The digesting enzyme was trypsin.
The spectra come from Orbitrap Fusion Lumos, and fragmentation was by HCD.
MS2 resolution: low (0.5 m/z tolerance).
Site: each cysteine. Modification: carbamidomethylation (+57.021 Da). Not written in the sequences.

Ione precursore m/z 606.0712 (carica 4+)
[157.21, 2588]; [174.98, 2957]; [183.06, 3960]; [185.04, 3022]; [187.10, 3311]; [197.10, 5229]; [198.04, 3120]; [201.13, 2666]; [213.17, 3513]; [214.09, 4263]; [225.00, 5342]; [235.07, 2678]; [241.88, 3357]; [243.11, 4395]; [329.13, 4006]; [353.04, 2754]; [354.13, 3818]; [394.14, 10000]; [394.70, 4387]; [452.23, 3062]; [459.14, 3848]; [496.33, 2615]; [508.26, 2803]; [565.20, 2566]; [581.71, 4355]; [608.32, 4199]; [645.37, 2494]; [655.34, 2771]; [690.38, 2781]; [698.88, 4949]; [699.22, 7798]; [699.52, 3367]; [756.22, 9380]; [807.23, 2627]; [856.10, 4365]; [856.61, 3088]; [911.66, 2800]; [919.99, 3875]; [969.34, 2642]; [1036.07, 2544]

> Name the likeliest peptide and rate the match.
QLEVLQSINPHFLDGRDINGR (99%)

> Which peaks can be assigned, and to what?
m/z 174.98: y1 +R
m/z 459.14: y4 +ING
m/z 508.26: y9 2+
m/z 581.71: y10 2+ +F
m/z 699.22: y12 2+ +PH
m/z 756.22: y13 2+ +N
m/z 856.10: y15 2+ +SI
m/z 919.99: y16 2+ +Q
m/z 911.66: b8
m/z 655.34: b17 3+
m/z 157.21: y1-H2O
m/z 353.04: b3-H2O
m/z 214.09: a2 or y2-H2O
m/z 565.20: b5-H2O or y15-H2O 3+